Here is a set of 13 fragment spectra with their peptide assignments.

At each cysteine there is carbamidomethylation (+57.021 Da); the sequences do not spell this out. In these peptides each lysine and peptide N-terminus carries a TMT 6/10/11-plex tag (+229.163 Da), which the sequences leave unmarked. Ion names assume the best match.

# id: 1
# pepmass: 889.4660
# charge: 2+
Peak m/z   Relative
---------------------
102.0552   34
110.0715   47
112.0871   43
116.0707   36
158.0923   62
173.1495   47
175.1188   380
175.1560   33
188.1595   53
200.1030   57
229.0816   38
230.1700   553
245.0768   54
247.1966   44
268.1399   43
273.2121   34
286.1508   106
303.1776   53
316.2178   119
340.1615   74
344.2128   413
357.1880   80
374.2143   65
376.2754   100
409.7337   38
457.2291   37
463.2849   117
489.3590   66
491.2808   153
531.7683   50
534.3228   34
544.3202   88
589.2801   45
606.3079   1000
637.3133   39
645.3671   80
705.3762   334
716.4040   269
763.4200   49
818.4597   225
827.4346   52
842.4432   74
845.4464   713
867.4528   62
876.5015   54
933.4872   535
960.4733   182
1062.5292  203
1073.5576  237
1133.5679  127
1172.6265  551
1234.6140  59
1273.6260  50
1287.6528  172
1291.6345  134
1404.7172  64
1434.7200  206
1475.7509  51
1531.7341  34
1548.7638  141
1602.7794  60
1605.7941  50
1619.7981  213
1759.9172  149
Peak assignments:
- y1 +R, 175.12
- y2 +Q, 303.18
- y3 +A, 374.21
- y5 +GL, 544.32
- y6 +T, 645.37
- y7 +A, 716.40
- y8 +E, 845.45
- y9 +D, 960.47
- y10 +L, 1073.56
- y11 +V, 1172.63
- y12 +D, 1287.65
- y13 +F, 1434.72
- b1 +N, 344.21
- b2 +F, 491.28
- b3 +D, 606.31
- b4 +V, 705.38
- b5 +L, 818.46
- b6 +D, 933.49
- b7 +E, 1062.53
- b8 +A, 1133.57
- b9 +T, 1234.61
- b10 +G, 1291.63
- b11 +L, 1404.72
- b12 +A, 1475.75
- y1-NH3, 158.09
- y2-NH3, 286.15
- y3-NH3, 357.19
- y8-H2O, 827.43
- b3-NH3, 589.28
- b10-H2O, 1273.63
- a1, 316.22
- a2, 463.28
- AQ internal, 200.10
- DE internal, 245.08
- VLDE internal, 457.23
- E immonium, 102.06
- R-NH3 immonium, 112.09
- whole tag, 230.17
Putative peptide: NFDVLDEATGLAQR
Est. probability: 0.99

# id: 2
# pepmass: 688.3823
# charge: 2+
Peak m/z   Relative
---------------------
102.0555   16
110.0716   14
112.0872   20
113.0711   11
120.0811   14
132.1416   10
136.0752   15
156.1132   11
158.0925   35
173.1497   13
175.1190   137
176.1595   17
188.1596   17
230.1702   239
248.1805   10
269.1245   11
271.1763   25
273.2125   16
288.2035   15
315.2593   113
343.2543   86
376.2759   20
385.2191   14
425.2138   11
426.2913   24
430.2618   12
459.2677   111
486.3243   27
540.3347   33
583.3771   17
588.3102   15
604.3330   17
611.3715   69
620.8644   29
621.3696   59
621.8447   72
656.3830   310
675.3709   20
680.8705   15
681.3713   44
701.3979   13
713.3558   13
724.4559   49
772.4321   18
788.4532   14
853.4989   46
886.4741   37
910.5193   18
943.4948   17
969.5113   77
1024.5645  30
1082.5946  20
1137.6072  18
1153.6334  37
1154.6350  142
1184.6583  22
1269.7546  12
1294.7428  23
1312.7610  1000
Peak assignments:
- y1 +R, 175.12
- y2 +L, 288.20
- y4 +GN, 459.27
- y5 +E, 588.31
- y6 +L, 701.40
- y7 +A, 772.43
- y8 +N, 886.47
- b1 +L, 343.25
- b3 +M(ox)N, 604.33
- b4 +A, 675.37
- b5 +L, 788.45
- y1-NH3, 158.09
- y2-NH3, 271.18
- y3-NH3, 385.22
- y9-CH4SO, 969.51
- b2-CH4SO, 426.29
- b3-CH4SO, 540.33
- b4-CH4SO, 611.37
- b5-CH4SO, 724.46
- b6-CH4SO, 853.50
- b7-CH4SO, 910.52
- b8-CH4SO, 1024.56
- a1, 315.26
- prec-CH4SO++, 656.38
- E immonium, 102.06
- R-NH3 immonium, 112.09
- whole tag, 230.17
Putative peptide: LM(ox)NALEGNLR
Est. probability: 0.99

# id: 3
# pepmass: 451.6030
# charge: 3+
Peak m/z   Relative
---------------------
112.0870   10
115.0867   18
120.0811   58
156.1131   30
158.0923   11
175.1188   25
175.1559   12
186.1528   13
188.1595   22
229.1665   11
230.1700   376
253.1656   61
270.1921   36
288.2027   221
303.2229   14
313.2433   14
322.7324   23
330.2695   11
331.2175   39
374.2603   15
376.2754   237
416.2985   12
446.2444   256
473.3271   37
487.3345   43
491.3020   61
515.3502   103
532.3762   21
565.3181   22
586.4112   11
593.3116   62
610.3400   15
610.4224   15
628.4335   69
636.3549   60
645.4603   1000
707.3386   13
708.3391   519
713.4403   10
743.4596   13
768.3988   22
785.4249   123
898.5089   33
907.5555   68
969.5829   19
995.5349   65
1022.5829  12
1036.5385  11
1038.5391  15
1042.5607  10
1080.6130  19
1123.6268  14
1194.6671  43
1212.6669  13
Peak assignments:
- y1 +K, 376.28
- y2 +R, 532.38
- y3 +L, 645.46
- y5 +FD, 907.56
- y6 +D, 1022.58
- b1 +T, 331.22
- b2 +D, 446.24
- b3 +F, 593.31
- b4 +D, 708.34
- y2-NH3, 515.35
- y3-NH3, 628.43
- y4-NH3, 743.46
- a1, 303.22
- a3, 565.32
- LR internal, 270.19
- R-NH3 immonium, 112.09
- F immonium, 120.08
- whole tag, 230.17
Putative peptide: TDFDLRK
Est. probability: 0.99

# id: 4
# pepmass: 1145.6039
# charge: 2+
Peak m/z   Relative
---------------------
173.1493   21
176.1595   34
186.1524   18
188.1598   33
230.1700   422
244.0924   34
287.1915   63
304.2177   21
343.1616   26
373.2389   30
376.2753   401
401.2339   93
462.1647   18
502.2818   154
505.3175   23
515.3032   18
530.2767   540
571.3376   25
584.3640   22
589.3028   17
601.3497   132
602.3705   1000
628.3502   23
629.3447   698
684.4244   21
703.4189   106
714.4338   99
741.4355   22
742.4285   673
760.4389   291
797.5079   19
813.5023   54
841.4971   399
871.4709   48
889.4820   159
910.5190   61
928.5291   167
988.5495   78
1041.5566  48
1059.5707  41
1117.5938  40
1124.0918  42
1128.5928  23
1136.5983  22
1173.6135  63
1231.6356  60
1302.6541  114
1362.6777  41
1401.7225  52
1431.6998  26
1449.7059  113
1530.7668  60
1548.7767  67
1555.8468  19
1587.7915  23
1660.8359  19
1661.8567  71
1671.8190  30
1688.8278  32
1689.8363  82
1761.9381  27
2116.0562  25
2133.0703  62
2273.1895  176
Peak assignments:
- y1 +K, 376.28
- y2 +E, 505.32
- y3 +P, 602.37
- y4 +T, 703.42
- y5 +G, 760.44
- y6 +E, 889.48
- y7 +V, 988.55
- y8 +E, 1117.59
- y9 +N, 1231.64
- y10 +M, 1362.68
- y11 +S, 1449.71
- y12 +V, 1548.78
- y13 +I, 1661.86
- b1 +G, 287.19
- b2 +N, 401.23
- b3 +E, 530.28
- b4 +V, 629.34
- b5 +I, 742.43
- b6 +V, 841.50
- b7 +S, 928.53
- b8 +M, 1059.57
- b9 +N, 1173.61
- b10 +E, 1302.65
- b11 +V, 1401.72
- b12 +E, 1530.77
- b13 +G, 1587.79
- b14 +T, 1688.83
- y3-H2O, 584.36
- y6-H2O, 871.47
- y11-H2O, 1431.70
- b7-H2O, 910.52
- b8-H2O, 1041.56
- b14-NH3, 1671.82
- a2, 373.24
- a3, 502.28
- a4, 601.35
- a5, 714.43
- a6, 813.50
- a14, 1660.84
- prec-H2O++, 1136.60
- NE internal, 244.09
- NEV internal, 343.16
- SMNE internal, 462.16
- whole tag, 230.17
Putative peptide: GNEVIVSMNEVEGTPEK
Est. probability: 0.99

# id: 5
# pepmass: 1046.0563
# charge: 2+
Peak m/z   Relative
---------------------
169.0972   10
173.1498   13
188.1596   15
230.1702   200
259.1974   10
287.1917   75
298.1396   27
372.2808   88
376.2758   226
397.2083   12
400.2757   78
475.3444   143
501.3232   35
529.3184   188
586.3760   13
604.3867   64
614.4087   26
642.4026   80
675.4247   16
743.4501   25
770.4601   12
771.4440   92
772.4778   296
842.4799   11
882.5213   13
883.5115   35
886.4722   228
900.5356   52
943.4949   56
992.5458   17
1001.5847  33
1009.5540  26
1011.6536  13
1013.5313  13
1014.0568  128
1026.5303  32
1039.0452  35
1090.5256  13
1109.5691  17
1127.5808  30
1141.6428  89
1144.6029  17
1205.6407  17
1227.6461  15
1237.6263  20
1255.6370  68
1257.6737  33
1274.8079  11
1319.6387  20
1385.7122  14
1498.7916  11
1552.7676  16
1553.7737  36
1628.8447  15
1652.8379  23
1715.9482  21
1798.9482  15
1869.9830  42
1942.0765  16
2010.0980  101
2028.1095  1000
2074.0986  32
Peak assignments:
- y1 +K, 376.28
- y2 +V, 475.34
- y3 +E, 604.39
- y4 +A, 675.42
- y5 +P, 772.48
- y6 +Q, 900.54
- y7 +T, 1001.58
- y9 +GM(ox), 1205.64
- b1 +G, 287.19
- b2 +I, 400.28
- b3 +E, 529.32
- b4 +L, 642.40
- b5 +E, 771.44
- b6 +D, 886.47
- b7 +G, 943.49
- b8 +M(ox), 1090.53
- b10 +TQ, 1319.64
- y3-H2O, 586.38
- y6-H2O, 882.52
- y6-NH3, 883.51
- y9-CH4SO, 1141.64
- y11-CH4SO, 1385.71
- y12-CH4SO, 1498.79
- b8-CH4SO, 1026.53
- b9-CH4SO, 1127.58
- b10-CH4SO, 1255.64
- b13-CH4SO, 1552.77
- a1, 259.20
- a2, 372.28
- a3, 501.32
- a4, 614.41
- a5, 743.45
- prec-CH4SO++, 1014.06
- PA internal, 169.10
- PAE internal, 298.14
- PAEV internal, 397.21
- whole tag, 230.17
Putative peptide: GIELEDGM(ox)TQPAEVK
Est. probability: 0.99

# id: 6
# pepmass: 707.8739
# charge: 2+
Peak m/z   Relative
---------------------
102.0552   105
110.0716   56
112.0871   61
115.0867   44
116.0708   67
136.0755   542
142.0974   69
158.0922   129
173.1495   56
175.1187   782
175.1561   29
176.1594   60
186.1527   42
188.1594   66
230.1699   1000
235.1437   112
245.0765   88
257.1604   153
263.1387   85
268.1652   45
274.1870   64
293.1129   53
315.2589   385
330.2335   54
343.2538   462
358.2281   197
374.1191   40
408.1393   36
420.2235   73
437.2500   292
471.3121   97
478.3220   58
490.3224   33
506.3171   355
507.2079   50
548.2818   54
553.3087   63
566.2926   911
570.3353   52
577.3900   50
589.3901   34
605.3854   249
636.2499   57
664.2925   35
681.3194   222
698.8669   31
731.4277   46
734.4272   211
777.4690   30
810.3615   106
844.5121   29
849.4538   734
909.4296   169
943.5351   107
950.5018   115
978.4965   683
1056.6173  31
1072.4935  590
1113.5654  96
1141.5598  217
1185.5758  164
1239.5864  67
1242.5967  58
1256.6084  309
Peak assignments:
- y1 +R, 175.12
- y2 +V, 274.19
- y3 +Y, 437.25
- y4 +E, 566.29
- y5 +D, 681.32
- y6 +E, 810.36
- y7 +V, 909.43
- y8 +Y, 1072.49
- b1 +I, 343.25
- b2 +Y, 506.32
- b3 +V, 605.39
- b4 +E, 734.43
- b5 +D, 849.45
- b6 +E, 978.50
- b7 +Y, 1141.56
- y1-NH3, 158.09
- y2-NH3, 257.16
- y3-NH3, 420.22
- y4-H2O, 548.28
- y5-NH3, 664.29
- a1, 315.26
- a2, 478.32
- a3, 577.39
- a6, 950.50
- a7, 1113.57
- prec-H2O++, 698.87
- YV-CO internal, 235.14
- ED internal, 245.08
- YV internal, 263.14
- EY internal, 293.11
- EDE internal, 374.12
- DEY internal, 408.14
- YVED internal, 507.21
- E immonium, 102.06
- R-NH3 immonium, 112.09
- Y immonium, 136.08
- whole tag, 230.17
Putative peptide: IYVEDEYVR
Est. probability: 0.99

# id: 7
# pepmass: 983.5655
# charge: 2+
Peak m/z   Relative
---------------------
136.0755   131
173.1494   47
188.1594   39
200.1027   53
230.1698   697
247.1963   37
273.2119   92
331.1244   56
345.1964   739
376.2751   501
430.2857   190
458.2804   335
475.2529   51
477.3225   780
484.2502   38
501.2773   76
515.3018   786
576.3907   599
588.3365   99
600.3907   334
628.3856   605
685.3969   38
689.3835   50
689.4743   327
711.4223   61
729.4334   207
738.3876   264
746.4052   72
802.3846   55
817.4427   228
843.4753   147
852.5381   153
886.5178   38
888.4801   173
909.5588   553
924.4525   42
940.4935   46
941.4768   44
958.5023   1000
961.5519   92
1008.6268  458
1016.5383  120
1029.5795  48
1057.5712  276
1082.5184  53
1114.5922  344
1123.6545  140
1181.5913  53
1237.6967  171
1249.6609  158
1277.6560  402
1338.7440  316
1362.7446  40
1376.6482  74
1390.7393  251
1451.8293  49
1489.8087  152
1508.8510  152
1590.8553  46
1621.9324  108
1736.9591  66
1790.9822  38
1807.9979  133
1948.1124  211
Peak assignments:
- y1 +K, 376.28
- y2 +T, 477.32
- y3 +V, 576.39
- y4 +I, 689.47
- y5 +Y, 852.54
- y6 +G, 909.56
- y7 +V, 1008.63
- y8 +D, 1123.65
- y9 +N, 1237.70
- y10 +T, 1338.74
- y11 +I, 1451.83
- y12 +G, 1508.85
- y13 +L, 1621.93
- b1 +D, 345.20
- b2 +L, 458.28
- b3 +G, 515.30
- b4 +I, 628.39
- b5 +T, 729.43
- b6 +N, 843.48
- b7 +D, 958.50
- b8 +V, 1057.57
- b9 +G, 1114.59
- b10 +Y, 1277.66
- b11 +I, 1390.74
- b12 +V, 1489.81
- b13 +T, 1590.86
- b5-H2O, 711.42
- b7-H2O, 940.49
- b7-NH3, 941.48
- a2, 430.29
- a4, 600.39
- a8, 1029.58
- a10, 1249.66
- a11, 1362.74
- TND internal, 331.12
- Y immonium, 136.08
- whole tag, 230.17
Putative peptide: DLGITNDVGYIVTK
Est. probability: 0.99

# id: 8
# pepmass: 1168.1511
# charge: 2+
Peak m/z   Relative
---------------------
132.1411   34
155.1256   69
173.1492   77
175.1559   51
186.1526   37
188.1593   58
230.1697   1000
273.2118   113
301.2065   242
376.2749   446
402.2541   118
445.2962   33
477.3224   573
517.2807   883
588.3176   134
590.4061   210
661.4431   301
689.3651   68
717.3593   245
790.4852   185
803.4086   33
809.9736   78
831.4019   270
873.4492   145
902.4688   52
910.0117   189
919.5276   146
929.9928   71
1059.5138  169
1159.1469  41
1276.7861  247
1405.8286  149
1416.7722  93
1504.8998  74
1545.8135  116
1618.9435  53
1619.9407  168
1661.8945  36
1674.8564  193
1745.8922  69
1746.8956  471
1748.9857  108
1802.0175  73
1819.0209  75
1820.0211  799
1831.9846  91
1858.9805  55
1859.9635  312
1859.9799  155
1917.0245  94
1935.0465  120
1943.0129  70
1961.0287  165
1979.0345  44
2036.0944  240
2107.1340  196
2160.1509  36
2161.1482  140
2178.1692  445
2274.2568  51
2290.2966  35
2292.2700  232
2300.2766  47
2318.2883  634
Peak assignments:
- y1 +K, 376.27
- y2 +T, 477.32
- y3 +I, 590.41
- y4 +A, 661.44
- y5 +E, 790.49
- y6 +E, 919.53
- y7 +K, 1276.79
- y8 +E, 1405.83
- y9 +V, 1504.90
- y10 +N, 1618.94
- y10++, 809.97
- y12 +AE, 1819.02
- y12++, 910.01
- b1 +A, 301.21
- b2 +T, 402.25
- b3 +D, 517.28
- b4 +A, 588.32
- b5 +E, 717.36
- b6 +N, 831.40
- b8 +VE, 1059.51
- b9 +K, 1416.77
- b10 +E, 1545.81
- b11 +E, 1674.86
- b12 +A, 1745.89
- b12++, 873.45
- b13 +I, 1858.98
- b13++, 929.99
- y13-NH3, 1917.02
- b14-NH3, 1943.01
- a1, 273.21
- a5, 689.37
- a6, 803.41
- prec-H2O++, 1159.15
- whole tag, 230.17
Putative peptide: ATDAENVEKEEAITK
Est. probability: 0.99

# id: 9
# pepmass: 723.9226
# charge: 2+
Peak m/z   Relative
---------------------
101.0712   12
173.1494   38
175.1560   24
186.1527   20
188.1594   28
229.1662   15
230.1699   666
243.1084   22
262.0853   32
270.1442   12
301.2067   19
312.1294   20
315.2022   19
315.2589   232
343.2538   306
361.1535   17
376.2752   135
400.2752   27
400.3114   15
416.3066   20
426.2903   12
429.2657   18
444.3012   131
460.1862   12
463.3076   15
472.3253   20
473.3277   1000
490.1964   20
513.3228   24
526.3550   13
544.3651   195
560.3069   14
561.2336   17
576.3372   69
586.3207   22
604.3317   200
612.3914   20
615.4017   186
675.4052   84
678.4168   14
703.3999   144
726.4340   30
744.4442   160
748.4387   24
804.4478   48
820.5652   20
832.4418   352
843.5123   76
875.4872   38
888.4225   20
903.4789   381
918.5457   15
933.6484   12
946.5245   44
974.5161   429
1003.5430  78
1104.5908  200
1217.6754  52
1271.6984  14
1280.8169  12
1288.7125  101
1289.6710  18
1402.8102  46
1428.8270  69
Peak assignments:
- y1 +K, 376.28
- y2 +P, 473.33
- y3 +A, 544.37
- y4 +A, 615.40
- y5 +E, 744.44
- y6 +V, 843.51
- y7 +C, 1003.54
- y8 +T, 1104.59
- b1 +I, 343.25
- b2 +T, 444.30
- b3 +C, 604.33
- b4 +V, 703.40
- b5 +E, 832.44
- b6 +A, 903.48
- b7 +A, 974.52
- y3-H2O, 526.36
- y5-H2O, 726.43
- b2-H2O, 426.29
- b3-H2O, 586.32
- a1, 315.26
- a2, 416.31
- a3, 576.34
- a4, 675.41
- a5, 804.45
- a6, 875.49
- a7, 946.52
- TC internal, 262.09
- TCV internal, 361.15
- CVEA internal, 460.19
- TCVE internal, 490.20
- whole tag, 230.17
Putative peptide: ITCVEAAPK
Est. probability: 0.95

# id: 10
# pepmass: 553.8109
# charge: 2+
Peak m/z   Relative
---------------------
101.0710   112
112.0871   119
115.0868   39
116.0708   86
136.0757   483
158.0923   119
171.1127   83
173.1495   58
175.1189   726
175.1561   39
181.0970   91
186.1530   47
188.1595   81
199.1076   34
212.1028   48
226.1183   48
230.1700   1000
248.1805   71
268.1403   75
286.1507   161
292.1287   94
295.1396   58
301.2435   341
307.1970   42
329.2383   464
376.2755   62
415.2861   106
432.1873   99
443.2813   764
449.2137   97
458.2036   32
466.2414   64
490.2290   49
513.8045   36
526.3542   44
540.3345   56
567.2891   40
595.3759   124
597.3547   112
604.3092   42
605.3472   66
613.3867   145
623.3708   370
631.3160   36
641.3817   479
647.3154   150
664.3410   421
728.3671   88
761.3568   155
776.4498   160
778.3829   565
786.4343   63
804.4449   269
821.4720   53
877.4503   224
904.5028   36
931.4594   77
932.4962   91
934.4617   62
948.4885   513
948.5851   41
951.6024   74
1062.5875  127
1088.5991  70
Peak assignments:
- y1 +R, 175.12
- y3 +YQ, 466.24
- y4 +T, 567.29
- y5 +P, 664.34
- y6 +N, 778.38
- b1 +V, 329.24
- b2 +N, 443.28
- b3 +P, 540.33
- b4 +T, 641.38
- b5 +Y, 804.44
- b6 +Q, 932.50
- y1-NH3, 158.09
- y2-NH3, 286.15
- y3-NH3, 449.21
- y5-NH3, 647.32
- y6-NH3, 761.36
- b4-H2O, 623.37
- b5-H2O, 786.43
- a1, 301.24
- a2, 415.29
- a4, 613.39
- a5, 776.45
- a6, 904.50
- PT-CO internal, 171.11
- PT-H2O internal, 181.10
- PT internal, 199.11
- NP internal, 212.10
- YQ internal, 292.13
- PTYQ internal, 490.23
- Q immonium, 101.07
- R-NH3 immonium, 112.09
- Y immonium, 136.08
- whole tag, 230.17
Putative peptide: VNPTYQR
Est. probability: 0.99

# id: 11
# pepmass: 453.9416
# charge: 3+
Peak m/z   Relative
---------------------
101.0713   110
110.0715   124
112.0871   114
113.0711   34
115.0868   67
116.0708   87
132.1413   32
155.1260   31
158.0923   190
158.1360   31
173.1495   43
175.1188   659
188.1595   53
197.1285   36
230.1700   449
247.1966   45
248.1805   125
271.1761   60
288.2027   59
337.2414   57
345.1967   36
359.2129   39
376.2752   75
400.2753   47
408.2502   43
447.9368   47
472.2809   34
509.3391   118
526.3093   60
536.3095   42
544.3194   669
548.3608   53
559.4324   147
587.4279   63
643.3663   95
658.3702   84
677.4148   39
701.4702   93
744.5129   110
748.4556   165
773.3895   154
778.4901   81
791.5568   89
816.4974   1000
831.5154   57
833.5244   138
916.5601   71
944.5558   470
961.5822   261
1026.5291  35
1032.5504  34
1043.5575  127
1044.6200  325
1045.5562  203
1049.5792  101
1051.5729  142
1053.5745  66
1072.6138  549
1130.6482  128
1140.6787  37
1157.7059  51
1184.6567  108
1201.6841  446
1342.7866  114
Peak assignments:
- y1 +R, 175.12
- y2 +I, 288.20
- y4 +QQ, 544.32
- y6 +ND, 773.39
- b1 +K, 587.43
- b2 +N, 701.47
- b3 +D, 816.50
- b4 +Q, 944.56
- b5 +Q, 1072.61
- y1-NH3, 158.09
- y2-NH3, 271.18
- y4-H2O, 526.31
- a1, 559.43
- a4, 916.56
- a5, 1044.62
- prec-H2O+++, 447.94
- Q immonium, 101.07
- R-NH3 immonium, 112.09
- whole tag, 230.17
Putative peptide: KNDQQIR
Est. probability: 0.99

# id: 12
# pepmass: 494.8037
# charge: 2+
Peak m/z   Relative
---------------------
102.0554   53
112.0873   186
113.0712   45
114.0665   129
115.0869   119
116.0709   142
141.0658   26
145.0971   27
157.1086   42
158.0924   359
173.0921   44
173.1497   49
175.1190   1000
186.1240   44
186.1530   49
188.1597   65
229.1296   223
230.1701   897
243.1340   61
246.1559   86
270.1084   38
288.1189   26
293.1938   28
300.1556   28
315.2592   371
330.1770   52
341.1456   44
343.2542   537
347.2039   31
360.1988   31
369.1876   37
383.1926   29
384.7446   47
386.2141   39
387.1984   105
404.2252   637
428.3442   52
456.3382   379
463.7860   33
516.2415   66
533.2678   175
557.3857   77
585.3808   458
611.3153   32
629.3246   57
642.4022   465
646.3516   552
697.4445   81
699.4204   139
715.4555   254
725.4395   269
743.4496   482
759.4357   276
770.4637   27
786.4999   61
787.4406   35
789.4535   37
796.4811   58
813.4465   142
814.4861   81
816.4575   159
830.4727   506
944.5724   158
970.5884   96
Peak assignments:
- y1 +R, 175.12
- y2 +A, 246.16
- y3 +T, 347.20
- y4 +G, 404.23
- y5 +E, 533.27
- y6 +I, 646.35
- b1 +I, 343.25
- b2 +I, 456.34
- b3 +E, 585.38
- b4 +G, 642.40
- b5 +T, 743.45
- b6 +A, 814.49
- y1-H2O, 157.11
- y1-NH3, 158.09
- y2-NH3, 229.13
- y3-NH3, 330.18
- y4-H2O, 386.21
- y4-NH3, 387.20
- y5-NH3, 516.24
- y6-NH3, 629.32
- b5-H2O, 725.44
- b6-H2O, 796.48
- a1, 315.26
- a2, 428.34
- a3, 557.39
- a5, 715.46
- TA-CO internal, 145.10
- TA internal, 173.09
- IE internal, 243.13
- EGT-H2O internal, 270.11
- EGT internal, 288.12
- IEG internal, 300.16
- E immonium, 102.06
- R-NH3 immonium, 112.09
- whole tag, 230.17
Putative peptide: IIEGTAR
Est. probability: 0.99

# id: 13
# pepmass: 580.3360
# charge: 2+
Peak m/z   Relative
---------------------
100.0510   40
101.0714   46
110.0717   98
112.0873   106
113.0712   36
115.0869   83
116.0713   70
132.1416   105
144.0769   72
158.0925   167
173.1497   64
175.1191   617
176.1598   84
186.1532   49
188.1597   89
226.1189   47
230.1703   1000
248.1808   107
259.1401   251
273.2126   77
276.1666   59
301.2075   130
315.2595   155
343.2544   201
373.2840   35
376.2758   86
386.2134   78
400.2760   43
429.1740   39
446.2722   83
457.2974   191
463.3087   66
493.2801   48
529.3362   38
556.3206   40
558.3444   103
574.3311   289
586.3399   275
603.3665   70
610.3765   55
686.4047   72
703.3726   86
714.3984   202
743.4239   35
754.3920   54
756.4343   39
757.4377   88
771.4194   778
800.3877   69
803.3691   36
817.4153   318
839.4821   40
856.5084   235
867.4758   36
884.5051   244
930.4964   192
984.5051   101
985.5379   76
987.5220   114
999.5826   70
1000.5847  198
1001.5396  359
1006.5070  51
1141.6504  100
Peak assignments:
- y1 +R, 175.12
- y2 +T, 276.17
- y4 +GI, 446.27
- y5 +Q, 574.33
- y6 +E, 703.37
- y7 +N, 817.42
- b1 +L, 343.25
- b2 +N, 457.30
- b3 +E, 586.34
- b4 +Q, 714.40
- b5 +G, 771.42
- b6 +I, 884.51
- y1-NH3, 158.09
- y2-NH3, 259.14
- y5-H2O, 556.32
- y7-NH3, 800.39
- b5-NH3, 754.39
- b6-NH3, 867.48
- a1, 315.26
- a3, 558.34
- a4, 686.40
- a5, 743.42
- a6, 856.51
- NEQG internal, 429.17
- Q immonium, 101.07
- R-NH3 immonium, 112.09
- whole tag, 230.17
Putative peptide: LNEQGITR
Est. probability: 0.99

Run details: The biological material was derived from Staphylococcus aureus. The proteins underwent trypsin digestion. Measurements were performed with Q Exactive as the instrument.